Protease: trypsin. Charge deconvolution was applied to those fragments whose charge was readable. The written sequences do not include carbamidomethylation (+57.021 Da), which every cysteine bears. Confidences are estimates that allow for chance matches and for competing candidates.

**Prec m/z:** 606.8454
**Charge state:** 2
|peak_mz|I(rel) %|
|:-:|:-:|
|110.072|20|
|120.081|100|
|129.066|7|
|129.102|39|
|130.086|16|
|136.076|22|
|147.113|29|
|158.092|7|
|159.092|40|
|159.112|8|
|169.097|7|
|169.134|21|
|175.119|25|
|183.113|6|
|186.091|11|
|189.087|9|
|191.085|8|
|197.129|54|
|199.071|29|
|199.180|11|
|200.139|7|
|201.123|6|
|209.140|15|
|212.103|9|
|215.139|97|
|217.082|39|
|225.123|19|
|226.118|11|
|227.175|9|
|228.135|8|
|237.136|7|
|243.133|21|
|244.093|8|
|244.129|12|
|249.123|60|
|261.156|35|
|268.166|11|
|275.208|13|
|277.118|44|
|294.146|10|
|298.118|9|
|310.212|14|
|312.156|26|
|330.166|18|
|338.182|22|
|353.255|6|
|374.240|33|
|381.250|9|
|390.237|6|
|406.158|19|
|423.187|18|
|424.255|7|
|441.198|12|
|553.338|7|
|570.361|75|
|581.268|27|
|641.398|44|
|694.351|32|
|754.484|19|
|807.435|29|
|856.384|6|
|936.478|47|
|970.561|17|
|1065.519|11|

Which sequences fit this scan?
ELSEIAPVLNK
How sure: 0.99

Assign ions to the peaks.
129.102,y1-18
130.086,y1-17
147.113,y1
215.139,a2
225.123,b2-18
243.133,b2
244.129,y2-17
261.156,y2
268.166,int. APV
310.212,int. PVL
312.156,b3-18
330.166,b3
374.240,y3
381.250,int. IAPV
424.255,int. PVLN
441.198,b4-18
553.338,y5-17
570.361,y5
641.398,y6
754.484,y7
970.561,y9

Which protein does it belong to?
Prostamide/prostaglandin F synthase (LOC118276631, A0A9R0DFA3, Spodoptera frugiperda), residues 52 to 62.

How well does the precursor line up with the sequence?
Theoretical m/z 606.8454; mass error +0.1 ppm.

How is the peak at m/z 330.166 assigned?
You are looking at b3 at m/z 330.166, which corresponds to the first 3 residues (ELS), charge 1+.